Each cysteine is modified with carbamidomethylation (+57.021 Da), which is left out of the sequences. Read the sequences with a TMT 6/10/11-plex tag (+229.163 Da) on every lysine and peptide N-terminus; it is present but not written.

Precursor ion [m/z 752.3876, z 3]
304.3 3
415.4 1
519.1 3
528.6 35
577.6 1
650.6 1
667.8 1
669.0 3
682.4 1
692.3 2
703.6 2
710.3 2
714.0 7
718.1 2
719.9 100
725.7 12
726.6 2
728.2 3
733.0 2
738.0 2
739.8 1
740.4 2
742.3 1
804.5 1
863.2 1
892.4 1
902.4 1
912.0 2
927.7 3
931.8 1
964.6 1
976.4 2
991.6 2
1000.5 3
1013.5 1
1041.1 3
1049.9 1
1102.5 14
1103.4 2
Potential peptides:
* GQLTKS[+79.9663]PLAQMEEER: 90%
* GQLT[+79.9663]KSPLAQMEEER: 5%
Formula: C87[13C]8H162N23[15N]2O33PS; Explained intensity: 72%; Backbone bonds with an ion: 3 of 14; Measured neutral mass: 2254.141 Da; Stretches of unproven order: G1-S6, P7-E13
Assignments (first sequence):
304.3 3 y2
415.4 1 ?
519.1 3 ?
528.6 35 b3 or b6-H3PO4²⁺
577.6 1 ?
650.6 1 ?
667.8 1 ?
669.0 3 b9-H3PO4²⁺
682.4 1 ?
692.3 2 ?
703.6 2 ?
710.3 2 ?
714.0 7 ?
718.1 2 ?
719.9 100 prec-H3PO4³⁺
725.7 12 ?
726.6 2 ?
728.2 3 ?
733.0 2 b10-H3PO4²⁺
738.0 2 ?
739.8 1 ?
740.4 2 ?
742.3 1 ?
804.5 1 ?
863.2 1 ?
892.4 1 ?
902.4 1 ?
912.0 2 ?
927.7 3 b13-H3PO4²⁺
931.8 1 ?
964.6 1 ?
976.4 2 ?
991.6 2 ?
1000.5 3 ?
1013.5 1 ?
1041.1 3 b14²⁺
1049.9 1 ?
1102.5 14 y9
1103.4 2 y9+i

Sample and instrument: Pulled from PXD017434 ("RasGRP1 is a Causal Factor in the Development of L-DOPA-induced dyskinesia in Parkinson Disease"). The analysed material came from Mus musculus. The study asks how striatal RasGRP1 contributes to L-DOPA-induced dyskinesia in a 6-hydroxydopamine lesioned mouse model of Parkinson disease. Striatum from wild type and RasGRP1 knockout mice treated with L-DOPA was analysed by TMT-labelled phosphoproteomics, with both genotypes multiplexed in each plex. Striatum lysed in RIPA, acetone precipitated, reduced/alkylated, trypsin digested, TMT labelled and pooled; phosphopeptides enriched with Fe-NTA; nanoLC on PepMap C18 (240 min gradient), Orbitrap Fusion SPS-MS3. The sample: material: striatum; treatment: L-DOPA; extract: phosphopeptide enrichment (Fe-NTA). The peptides result from digestion with trypsin. Mass spectrometer Orbitrap Fusion, fragmentation CID. Fragments were measured at unit resolution, so match them within 0.5 m/z.